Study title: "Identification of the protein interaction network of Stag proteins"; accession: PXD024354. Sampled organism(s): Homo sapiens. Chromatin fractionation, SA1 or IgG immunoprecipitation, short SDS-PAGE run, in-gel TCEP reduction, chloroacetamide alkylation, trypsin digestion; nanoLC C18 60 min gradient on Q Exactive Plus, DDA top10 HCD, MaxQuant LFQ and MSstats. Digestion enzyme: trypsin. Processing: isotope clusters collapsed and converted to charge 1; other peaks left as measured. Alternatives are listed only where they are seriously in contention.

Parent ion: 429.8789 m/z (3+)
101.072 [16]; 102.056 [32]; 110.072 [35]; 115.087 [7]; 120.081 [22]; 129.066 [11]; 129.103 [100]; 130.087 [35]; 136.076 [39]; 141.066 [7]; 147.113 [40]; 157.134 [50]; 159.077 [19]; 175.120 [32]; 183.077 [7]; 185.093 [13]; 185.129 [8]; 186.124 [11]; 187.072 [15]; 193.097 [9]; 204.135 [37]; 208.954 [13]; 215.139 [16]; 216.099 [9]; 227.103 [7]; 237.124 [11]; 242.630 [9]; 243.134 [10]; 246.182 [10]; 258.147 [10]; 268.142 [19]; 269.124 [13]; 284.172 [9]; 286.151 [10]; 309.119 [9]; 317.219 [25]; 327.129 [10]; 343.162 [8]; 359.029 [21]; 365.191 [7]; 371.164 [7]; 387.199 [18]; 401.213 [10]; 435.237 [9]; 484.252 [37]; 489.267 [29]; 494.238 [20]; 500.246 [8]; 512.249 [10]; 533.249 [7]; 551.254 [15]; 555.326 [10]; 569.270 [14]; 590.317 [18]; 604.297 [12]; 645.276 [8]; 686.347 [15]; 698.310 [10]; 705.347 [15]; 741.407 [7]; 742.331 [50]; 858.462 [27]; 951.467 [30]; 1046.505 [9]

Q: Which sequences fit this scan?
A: {"ERPEGETGDLGK": 0.99}

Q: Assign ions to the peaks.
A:
  102.056 a1
  129.103 y1-H2O
  130.087 y1-NH3
  147.113 y1
  186.124 y2-H2O
  204.135 y2
  268.142 b2-H2O
  269.124 b2-NH3
  286.151 b2
  317.219 y3
  343.162 int. GDLG
  365.191 b3-H2O
  484.252 a4
  489.267 y5
  494.238 b4-H2O
  512.249 b4
  551.254 b5-H2O
  569.270 b5
  590.317 y6
  698.310 b6